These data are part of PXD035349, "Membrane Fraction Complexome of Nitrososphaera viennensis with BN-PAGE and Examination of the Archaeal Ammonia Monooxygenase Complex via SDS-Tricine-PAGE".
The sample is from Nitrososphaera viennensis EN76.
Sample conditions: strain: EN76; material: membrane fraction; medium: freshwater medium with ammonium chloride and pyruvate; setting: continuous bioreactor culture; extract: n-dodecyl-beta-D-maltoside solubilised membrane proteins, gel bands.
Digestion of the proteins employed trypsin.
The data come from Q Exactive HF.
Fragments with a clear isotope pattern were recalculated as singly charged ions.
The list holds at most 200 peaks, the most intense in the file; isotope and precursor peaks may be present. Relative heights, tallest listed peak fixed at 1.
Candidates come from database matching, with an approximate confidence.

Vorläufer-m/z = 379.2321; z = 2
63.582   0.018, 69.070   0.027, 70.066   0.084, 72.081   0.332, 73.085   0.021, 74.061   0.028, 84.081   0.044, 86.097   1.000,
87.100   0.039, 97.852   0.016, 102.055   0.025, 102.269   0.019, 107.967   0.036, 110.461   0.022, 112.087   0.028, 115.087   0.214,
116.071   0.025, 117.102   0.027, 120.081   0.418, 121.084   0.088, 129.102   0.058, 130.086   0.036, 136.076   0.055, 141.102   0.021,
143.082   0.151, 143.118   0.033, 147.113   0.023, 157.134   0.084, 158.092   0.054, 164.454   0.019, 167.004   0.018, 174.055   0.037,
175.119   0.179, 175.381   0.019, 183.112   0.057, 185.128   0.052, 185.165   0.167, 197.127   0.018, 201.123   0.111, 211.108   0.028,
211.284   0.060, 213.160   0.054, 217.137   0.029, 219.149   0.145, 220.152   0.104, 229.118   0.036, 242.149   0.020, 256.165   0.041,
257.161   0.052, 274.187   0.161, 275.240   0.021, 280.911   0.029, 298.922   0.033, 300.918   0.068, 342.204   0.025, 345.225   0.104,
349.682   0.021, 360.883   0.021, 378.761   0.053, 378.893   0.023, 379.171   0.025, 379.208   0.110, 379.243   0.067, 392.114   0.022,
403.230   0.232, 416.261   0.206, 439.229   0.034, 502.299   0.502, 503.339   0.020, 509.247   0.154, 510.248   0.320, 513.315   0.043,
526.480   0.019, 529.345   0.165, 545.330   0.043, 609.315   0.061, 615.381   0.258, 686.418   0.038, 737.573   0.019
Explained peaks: 72.08: imm V; 73.09: imm V isotope; 86.10: imm L/I; 87.10: imm L/I isotope; 102.06: a1; 112.09: imm R-NH3; 158.09: y1-NH3; 175.12: y1; 201.12: a2; 211.11: b2-H2O; 229.12: b2; 242.15: internal-LAG; 342.20: b3; 345.23: y3; 416.26: y4; 529.35: y5
Best hit: EVLAGIR (confidence 0.90)
Mods: none; Monoisotopic mass: 756.4494 Da; Bond coverage: 4 of 6; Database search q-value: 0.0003; Order not fixed by the main ion series: E1-V2, G5-I6